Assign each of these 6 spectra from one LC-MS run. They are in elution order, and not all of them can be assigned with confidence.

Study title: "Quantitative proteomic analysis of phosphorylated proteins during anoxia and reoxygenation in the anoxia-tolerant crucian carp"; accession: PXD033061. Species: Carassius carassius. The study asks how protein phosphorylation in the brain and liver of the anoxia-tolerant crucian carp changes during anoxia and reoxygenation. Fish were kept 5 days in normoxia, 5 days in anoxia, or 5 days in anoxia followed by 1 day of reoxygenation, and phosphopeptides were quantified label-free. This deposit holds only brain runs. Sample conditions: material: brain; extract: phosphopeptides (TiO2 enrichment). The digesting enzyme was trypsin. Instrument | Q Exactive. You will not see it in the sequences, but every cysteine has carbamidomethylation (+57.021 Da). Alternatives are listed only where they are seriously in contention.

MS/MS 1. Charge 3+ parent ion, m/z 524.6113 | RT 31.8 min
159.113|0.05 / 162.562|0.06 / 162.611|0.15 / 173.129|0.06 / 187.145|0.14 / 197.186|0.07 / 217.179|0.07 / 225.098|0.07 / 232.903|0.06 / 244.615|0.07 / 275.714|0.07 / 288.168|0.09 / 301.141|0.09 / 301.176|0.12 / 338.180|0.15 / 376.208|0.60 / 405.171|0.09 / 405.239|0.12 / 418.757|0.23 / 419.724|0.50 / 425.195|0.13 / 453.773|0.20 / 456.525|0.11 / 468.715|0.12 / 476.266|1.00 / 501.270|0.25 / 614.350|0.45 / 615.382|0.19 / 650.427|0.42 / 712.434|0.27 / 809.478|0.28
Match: QGVVTT(ph)PPPPSVGKK
Estimated confidence: about even
Could also be: QGVVT(ph)TPPPPSVGKK (less likely)
Same sequence; the site is what is uncertain.
What each peak is, taking the likeliest candidate:
mz,ion
453.773,y9^2
615.382,y6
712.434,y7
809.478,y8

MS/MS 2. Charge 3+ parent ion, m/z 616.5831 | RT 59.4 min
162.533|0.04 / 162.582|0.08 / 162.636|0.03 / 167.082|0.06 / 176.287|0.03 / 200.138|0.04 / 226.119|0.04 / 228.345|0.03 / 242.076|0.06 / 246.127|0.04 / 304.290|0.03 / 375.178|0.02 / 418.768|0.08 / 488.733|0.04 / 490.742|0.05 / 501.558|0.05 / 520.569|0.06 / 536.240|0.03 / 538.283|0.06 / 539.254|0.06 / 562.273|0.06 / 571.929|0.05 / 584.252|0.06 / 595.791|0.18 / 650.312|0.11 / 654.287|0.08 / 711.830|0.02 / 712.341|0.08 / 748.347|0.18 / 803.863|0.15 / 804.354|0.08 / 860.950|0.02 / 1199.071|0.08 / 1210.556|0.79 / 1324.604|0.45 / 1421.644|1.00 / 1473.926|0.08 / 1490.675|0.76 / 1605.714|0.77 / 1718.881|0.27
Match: GSDS(ph)PNSFLDQECRR
Estimated confidence: more likely than not
Could also be: GS(ph)DSPNSFLDQECRR (less likely)
Same sequence; the site is what is uncertain.
What each peak is, taking the likeliest candidate:
mz,ion
242.076,b3-H2O
246.127,y3^2
488.733,y7^2
654.287,y10-NH3^2
748.347,y5
1210.556,y9
1324.604,y10
1421.644,y11
1490.675,y12-H3PO4

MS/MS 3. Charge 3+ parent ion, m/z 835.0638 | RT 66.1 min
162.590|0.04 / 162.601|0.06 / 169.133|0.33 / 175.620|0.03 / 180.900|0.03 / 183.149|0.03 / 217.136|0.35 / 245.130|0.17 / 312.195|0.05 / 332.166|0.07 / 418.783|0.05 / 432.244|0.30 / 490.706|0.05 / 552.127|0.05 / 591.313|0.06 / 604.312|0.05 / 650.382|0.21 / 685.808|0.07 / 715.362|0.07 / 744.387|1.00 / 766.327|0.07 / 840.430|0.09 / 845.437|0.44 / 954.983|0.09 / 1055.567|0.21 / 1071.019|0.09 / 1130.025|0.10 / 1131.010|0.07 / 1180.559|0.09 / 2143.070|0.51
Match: IMSFTQDKTQTS(ph)PITPSQPTSK
Estimated confidence: more likely than not
Could also be: IMSFTQDKTQT(ph)SPITPSQPTSK (less likely)
Same sequence; the site is what is uncertain.
Protein: Reticulon (LOC113063361, A0A6P6M044) | Location: 331-352
What each peak is, taking the likeliest candidate:
mz,ion
217.136,a2
245.130,b2
332.166,b3
432.244,y4
744.387,y7
845.437,y8
1055.567,y10
1130.025,y20^2
1180.559,b10

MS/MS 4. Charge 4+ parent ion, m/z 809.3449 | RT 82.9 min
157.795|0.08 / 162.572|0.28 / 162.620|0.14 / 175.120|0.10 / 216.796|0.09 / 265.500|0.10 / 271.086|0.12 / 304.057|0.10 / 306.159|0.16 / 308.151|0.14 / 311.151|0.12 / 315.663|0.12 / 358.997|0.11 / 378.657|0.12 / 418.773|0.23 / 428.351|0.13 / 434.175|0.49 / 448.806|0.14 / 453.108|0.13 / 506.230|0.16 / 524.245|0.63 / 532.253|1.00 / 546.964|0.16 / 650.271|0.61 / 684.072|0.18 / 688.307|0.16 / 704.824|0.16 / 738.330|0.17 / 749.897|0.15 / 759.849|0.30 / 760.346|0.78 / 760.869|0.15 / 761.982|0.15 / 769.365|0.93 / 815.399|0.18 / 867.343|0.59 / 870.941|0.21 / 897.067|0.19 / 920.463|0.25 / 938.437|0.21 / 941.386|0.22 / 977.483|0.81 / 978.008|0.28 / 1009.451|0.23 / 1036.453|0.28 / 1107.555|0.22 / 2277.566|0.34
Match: HGDTLPLSQPQSAHGTLVGGS(ph)SCPGT(ph)PEMR
Estimated confidence: more likely than not
Could also be: HGDTLPLSQPQSAHGTLVGGSS(ph)CPGT(ph)PEMR (less likely)
Same sequence; the site is what is uncertain.
Protein: Protein TANC2-like isoform X1 (LOC113046694, A0A6P6JUH8) | Location: 482-511
What each peak is, taking the likeliest candidate:
mz,ion
175.120,y1
306.159,y2
308.151,y5-H3PO4^2
311.151,b6^2
434.175,y7^2
506.230,b5-H2O
524.245,b5
532.253,y4
769.365,y7-H3PO4
867.343,y7
870.941,b17^2
920.463,b18^2
977.483,b20^2

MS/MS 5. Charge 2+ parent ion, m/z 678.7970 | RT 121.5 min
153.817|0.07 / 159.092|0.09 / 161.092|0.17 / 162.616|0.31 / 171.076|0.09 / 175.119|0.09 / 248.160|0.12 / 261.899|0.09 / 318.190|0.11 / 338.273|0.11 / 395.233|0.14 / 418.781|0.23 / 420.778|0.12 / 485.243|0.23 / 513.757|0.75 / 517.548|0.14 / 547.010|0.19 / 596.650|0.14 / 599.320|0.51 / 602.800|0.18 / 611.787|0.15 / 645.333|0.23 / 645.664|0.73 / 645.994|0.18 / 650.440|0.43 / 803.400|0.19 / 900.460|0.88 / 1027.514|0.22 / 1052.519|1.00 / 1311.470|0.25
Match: TSTS(ph)PGFGFFTK
Estimated confidence: more likely than not
Could also be: TS(ph)TSPGFGFFTK (less likely)
Same sequence; the site is what is uncertain.
Protein: Thyroid hormone receptor-associated protein 3-like (LOC113062377, A0A6P6LTZ8) | Location: 261-272
What each peak is, taking the likeliest candidate:
mz,ion
161.092,a2
171.076,b2-H2O
248.160,y2
395.233,y3
485.243,y9-H3PO4^2
599.320,y5
803.400,y7
900.460,y8

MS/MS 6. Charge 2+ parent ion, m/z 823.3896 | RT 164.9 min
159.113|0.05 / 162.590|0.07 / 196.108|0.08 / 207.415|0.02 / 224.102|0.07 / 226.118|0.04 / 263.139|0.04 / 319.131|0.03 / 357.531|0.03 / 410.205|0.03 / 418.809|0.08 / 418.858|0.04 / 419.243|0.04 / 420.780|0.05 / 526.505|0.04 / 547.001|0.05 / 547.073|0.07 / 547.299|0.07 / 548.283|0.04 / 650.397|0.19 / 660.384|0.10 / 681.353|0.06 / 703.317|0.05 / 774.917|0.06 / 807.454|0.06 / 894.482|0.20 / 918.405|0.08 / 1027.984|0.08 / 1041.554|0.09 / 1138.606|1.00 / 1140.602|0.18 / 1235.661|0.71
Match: SVGS(ph)PPFSFLQRPF
Estimated confidence: highly likely
Could also be: S(ph)VGSPPFSFLQRPF (less likely)
Same sequence; the site is what is uncertain.
Share of listed intensity explained: 66%
What each peak is, taking the likeliest candidate:
mz,ion
159.113,a2
226.118,b3-H2O
263.139,y2
410.205,b5-H3PO4
419.243,y3
547.299,y4
660.384,y5
681.353,y12-H3PO4^2
807.454,y6
894.482,y7
1041.554,y8
1138.606,y9
1235.661,y10